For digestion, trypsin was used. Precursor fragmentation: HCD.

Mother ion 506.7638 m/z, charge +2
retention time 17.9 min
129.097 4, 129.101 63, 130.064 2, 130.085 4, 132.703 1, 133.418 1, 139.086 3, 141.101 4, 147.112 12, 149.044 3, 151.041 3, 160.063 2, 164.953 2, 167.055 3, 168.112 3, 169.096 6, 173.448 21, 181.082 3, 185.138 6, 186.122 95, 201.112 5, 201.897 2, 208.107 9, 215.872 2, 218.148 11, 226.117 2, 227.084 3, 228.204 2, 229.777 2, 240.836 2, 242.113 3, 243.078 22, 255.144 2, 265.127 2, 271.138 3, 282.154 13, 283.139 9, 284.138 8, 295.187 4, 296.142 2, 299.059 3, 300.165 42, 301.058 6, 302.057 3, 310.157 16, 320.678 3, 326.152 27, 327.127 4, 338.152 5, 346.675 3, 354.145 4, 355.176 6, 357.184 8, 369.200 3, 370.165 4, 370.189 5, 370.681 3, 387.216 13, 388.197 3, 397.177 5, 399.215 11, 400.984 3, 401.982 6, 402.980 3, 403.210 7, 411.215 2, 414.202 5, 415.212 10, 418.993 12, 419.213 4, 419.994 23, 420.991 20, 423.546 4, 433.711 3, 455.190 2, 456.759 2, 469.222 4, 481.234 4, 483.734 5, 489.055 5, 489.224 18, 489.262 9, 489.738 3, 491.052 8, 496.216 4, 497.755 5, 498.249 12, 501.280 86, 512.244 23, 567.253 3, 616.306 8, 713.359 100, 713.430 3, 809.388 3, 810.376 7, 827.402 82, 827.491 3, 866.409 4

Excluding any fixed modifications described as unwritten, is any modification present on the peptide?
No, none to report.

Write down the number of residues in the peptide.
A total of 9 residues.

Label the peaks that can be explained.
y1 +K (147.112), y2 +A (218.148), y4 +PW (501.280), y5 +D (616.306), y6 +P (713.359), y6++ (357.184), y7 +N (827.402), y7++ (414.202), b2 +GK (186.122), b3 +N (300.165), b5 +PD (512.244), b8 +PWA (866.409), b8++ (433.711), y1-H2O (129.101), y1-NH3 (130.085), y7-H2O (809.388), y7-NH3 (810.376), b2-H2O (168.112), b2-NH3 (169.096), b3-H2O (282.154), b3-NH3 (283.139), b6-H2O++ (296.142), precursor-H2O++ (497.755), precursor-NH3++ (498.249), PW internal (284.138), NPD internal (327.127), PWA internal (355.176), PDPW internal (496.216), PDPWA internal (567.253)

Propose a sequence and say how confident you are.
GKNPDPWAK (near certain, 99%)

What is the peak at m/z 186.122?
The peak at m/z 186.122 comes from b2, that is, the first 2 residues (GK), charge 1+.

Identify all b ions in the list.
b2, b3, b5 and b8.

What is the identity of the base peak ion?
The peak at m/z 713.359 belongs to y6, i.e. the last 6 residues (PDPWAK), charge 1+.